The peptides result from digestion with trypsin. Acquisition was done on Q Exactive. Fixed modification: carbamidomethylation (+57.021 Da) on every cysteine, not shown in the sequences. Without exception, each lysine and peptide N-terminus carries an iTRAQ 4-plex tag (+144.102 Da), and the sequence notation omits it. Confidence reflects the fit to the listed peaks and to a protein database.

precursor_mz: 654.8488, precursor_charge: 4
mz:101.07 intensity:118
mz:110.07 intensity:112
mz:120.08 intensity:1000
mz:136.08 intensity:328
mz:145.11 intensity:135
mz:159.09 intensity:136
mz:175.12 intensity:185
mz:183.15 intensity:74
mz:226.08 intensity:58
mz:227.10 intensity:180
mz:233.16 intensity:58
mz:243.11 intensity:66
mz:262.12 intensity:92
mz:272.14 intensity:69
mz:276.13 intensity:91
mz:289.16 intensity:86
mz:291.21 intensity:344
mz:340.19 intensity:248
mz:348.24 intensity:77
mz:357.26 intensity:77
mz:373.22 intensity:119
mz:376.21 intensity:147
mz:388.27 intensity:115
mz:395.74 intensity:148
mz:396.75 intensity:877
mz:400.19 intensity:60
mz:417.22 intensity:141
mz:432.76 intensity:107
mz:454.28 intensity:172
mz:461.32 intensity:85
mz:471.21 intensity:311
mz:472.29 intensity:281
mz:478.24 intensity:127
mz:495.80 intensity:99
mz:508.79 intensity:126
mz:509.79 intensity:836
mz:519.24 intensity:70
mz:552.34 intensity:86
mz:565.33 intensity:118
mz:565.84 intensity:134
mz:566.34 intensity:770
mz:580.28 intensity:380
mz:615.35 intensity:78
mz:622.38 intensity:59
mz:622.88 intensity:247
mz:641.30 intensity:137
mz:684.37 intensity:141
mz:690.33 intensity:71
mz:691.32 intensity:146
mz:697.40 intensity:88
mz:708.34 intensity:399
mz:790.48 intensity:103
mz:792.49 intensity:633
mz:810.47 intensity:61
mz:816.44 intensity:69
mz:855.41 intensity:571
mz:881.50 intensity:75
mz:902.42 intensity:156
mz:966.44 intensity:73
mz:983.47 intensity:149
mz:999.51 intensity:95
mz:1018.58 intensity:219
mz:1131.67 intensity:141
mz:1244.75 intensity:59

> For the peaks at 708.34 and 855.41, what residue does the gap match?
The gap is 147.07, which matches phenylalanine (F), residue mass 147.07.

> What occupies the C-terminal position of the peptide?
The residue is arginine (R).

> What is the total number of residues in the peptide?
18 residues long.

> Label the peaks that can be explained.
175.12: y1 +R
289.16: y2 +N
417.22: y3 +Q
580.28: y4 +Y
708.34: y5 +Q
855.41: y6 +F
983.47: y7 +Q
792.49: b4
396.75: b4^2
1018.58: b6 +PE
509.79: b6^2
1131.67: b7 +L
566.34: b7^2
1244.75: b8 +L
622.88: b8^2
272.14: y2-NH3
400.19: y3-NH3
691.32: y5-NH3
966.44: y7-NH3
227.10: int(PE)
243.11: int(NQ)
262.12: int(FN)
276.13: int(QF)
340.19: int(PEL)
101.07: immonium Q
120.08: immonium F
136.08: immonium Y
145.11: intact tag

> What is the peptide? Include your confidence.
LKFDPELLFNQQFQYQNR [0.99]

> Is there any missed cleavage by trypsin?
Yes, 1: after K2.

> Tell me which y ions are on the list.
y1, y2, y3, y4, y5, y6 and y7.